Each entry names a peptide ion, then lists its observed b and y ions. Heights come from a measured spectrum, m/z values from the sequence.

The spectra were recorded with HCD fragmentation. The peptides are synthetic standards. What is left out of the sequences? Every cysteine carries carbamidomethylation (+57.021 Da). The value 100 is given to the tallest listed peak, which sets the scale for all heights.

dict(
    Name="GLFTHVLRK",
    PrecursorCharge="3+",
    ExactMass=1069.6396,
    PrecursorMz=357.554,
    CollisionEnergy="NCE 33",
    mz_values=[147.113,171.113,303.214,326.716,377.240,416.298,450.774,507.316,515.366,652.425,753.473],
    intensity_values=[19,15,7,100,46,44,23,3,98,53,14],
    ion=["y1+","b2+","y2+","y5++","y6++","y3+","y7++","y8++","y4+","y5+","y6+"]
)

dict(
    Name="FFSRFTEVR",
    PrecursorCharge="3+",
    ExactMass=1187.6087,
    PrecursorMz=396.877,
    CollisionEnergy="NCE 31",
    mz_values=[175.119,202.119,274.187,403.230,404.227,447.743,504.278,521.277,538.277,651.346],
    intensity_values=[22,1,54,4,3,77,10,100,1,19],
    ion=["y1+","y3++","y2+","y3+","y6++","y7++","y4+","y8++","b4+","y5+"]
)

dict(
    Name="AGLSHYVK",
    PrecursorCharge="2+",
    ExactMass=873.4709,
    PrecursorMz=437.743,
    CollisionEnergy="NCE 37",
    mz_values=[129.066,147.113,242.150,246.181,273.655,317.171,329.182,373.713,402.224,409.245,466.241,546.303,629.304,633.336,728.373,746.420,803.441],
    intensity_values=[33,100,10,33,18,28,2,11,22,82,23,35,30,86,3,7,18],
    ion=["b2+","y1+","b3+","y2+","y4++","y5++","b4+","y6++","y7++","y3+","b5+","y4+","b6+","y5+","b7+","y6+","y7+"]
)

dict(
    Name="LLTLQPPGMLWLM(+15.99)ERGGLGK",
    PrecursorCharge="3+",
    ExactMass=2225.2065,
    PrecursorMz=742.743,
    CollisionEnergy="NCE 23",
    mz_values=[147.113,227.175,294.185,328.223,441.307,569.366,638.348,666.419,716.405,732.379,780.905,829.431,893.461,950.003,976.524,1000.526,1057.068,1162.604],
    intensity_values=[1,9,1,9,4,11,1,1,1,1,4,100,14,7,1,13,1,1],
    ion=["y1+","b2+","y6++","b3+","b4+","b5+","y11++","b6+","y7+","y13++","y14++","y15++","y16++","y17++","y9+","y18++","y19++","y10+"]
)

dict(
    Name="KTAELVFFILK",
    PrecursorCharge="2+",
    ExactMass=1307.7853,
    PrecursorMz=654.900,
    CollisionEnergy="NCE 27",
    mz_values=[147.113,230.150,260.197,301.187,373.281,395.229,430.230,468.763,520.349,525.305,543.314,581.847,642.382,667.418,766.486,789.451,879.570,936.519,1008.613,1049.603,1079.650,1162.687,1180.698],
    intensity_values=[62,24,100,5,20,3,11,10,17,18,17,6,29,37,37,30,31,60,20,96,76,48,94],
    ion=["y1+","b2+","y2+","b3+","y3+","b7++","b4+","b8++","y4+","b9++","b5+","b10++","b6+","y5+","y6+","b7+","y7+","b8+","y8+","b9+","y9+","b10+","y10+"]
)

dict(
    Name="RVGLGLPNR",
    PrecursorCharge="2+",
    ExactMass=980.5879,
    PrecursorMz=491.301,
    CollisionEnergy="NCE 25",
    mz_values=[175.119,256.177,313.198,386.215,426.282,556.320,596.388,726.426,807.484,825.494],
    intensity_values=[65,4,5,17,5,9,100,19,60,57],
    ion=["y1+","b2+","b3+","y3+","b4+","y5+","b6+","y7+","b8+","y8+"]
)

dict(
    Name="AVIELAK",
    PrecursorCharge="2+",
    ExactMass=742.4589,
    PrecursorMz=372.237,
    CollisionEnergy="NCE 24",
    mz_values=[147.113,171.113,218.150,284.197,287.184,331.234,336.718,460.277,573.361,672.429],
    intensity_values=[10,25,8,2,6,13,3,16,100,7],
    ion=["y1+","b2+","y2+","b3+","y5++","y3+","y6++","y4+","y5+","y6+"]
)

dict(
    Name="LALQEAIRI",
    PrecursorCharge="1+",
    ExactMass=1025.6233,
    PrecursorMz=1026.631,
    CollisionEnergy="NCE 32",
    mz_values=[185.128,288.203,298.213,426.271,472.324,555.314,626.351,739.435,895.536,913.547],
    intensity_values=[5,2,4,4,11,7,9,3,8,100],
    ion=["b2+","y2+","b3+","b4+","y4+","b5+","b6+","b7+","b8+","y8+"]
)

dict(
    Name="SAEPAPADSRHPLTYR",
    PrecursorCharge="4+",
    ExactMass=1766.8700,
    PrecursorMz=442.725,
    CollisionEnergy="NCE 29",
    mz_values=[159.076,175.119,288.119,325.187,338.182,343.858,382.200,393.716,405.879,438.230,439.230,461.909,471.767,494.260,515.283,552.314,572.797,608.315,649.367,656.841,692.360,740.886,786.426],
    intensity_values=[30,4,5,17,1,7,1,1,1,64,9,8,1,7,39,4,12,18,9,100,25,5,3],
    ion=["b2+","y1+","b3+","y5++","y2+","y8+++","y9+++","y6++","y10+++","y11+++","y3+","y12+++","y7++","y13+++","y8++","y4+","y9++","y10++","y5+","y11++","y12++","y13++","y6+"]
)